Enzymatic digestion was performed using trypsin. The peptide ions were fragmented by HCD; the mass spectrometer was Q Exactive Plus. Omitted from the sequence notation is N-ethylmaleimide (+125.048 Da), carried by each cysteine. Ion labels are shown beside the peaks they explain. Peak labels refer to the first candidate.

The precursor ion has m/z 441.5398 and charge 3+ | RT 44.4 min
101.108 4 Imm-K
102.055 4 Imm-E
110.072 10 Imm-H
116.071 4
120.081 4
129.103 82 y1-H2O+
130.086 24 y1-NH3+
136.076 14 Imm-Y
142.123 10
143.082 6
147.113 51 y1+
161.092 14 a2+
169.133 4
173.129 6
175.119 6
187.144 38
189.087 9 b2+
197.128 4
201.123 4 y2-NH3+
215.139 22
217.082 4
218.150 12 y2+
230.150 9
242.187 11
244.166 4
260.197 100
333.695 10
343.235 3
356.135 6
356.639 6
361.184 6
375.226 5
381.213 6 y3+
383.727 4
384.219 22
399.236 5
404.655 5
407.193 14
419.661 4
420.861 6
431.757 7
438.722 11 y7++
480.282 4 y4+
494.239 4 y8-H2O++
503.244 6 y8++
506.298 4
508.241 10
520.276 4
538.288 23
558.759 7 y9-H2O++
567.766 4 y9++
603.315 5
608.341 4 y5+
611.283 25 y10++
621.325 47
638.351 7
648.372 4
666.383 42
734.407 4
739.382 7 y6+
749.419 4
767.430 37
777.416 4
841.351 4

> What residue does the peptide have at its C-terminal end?
Lysine, i.e. K.

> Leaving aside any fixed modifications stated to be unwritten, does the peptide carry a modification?
Negative.

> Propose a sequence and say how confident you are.
TSEEHMQVYAK
Probability: 99%